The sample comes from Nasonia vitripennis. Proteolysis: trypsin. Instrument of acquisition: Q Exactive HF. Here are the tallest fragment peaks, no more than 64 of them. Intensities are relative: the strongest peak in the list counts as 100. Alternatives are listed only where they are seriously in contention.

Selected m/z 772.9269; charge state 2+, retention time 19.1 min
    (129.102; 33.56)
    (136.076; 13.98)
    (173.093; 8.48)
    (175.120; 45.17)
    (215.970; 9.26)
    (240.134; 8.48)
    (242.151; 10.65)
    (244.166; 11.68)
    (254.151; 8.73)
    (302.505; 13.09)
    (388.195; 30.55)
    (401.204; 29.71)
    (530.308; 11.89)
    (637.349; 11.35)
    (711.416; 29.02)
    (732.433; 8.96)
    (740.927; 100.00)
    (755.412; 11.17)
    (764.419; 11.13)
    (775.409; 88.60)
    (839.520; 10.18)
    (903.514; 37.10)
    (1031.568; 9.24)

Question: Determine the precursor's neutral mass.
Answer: 1543.839 Da [(m/z − 1.00728) × 2].

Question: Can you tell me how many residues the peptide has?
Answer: The peptide has 13 residues.

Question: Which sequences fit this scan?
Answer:
1) ATVELQKPVEM(+15.99)KR (0.99)

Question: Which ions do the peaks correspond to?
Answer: 173.093: b(2), 175.120: y(1), 242.151: internal LQ, 244.166: a(3), 254.151: b(3)-H2O, 401.204: b(4), 637.349: y(10)²⁺, 711.416: y(6)-CH4SO, 740.927: precursor-CH4SO²⁺, 764.419: precursor-NH3²⁺, 775.409: y(6), 903.514: y(7), 1031.568: y(8)

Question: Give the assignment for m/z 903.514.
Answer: The identity of the m/z 903.514 peak is y(7): the last 7 residues (KPVEMKR), charge 1+.

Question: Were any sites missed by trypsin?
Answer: 1, on the C-terminal side of K12.

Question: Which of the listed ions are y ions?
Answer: y1, y6, y7, y8 and y10.

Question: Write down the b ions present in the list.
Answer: b2 and b4.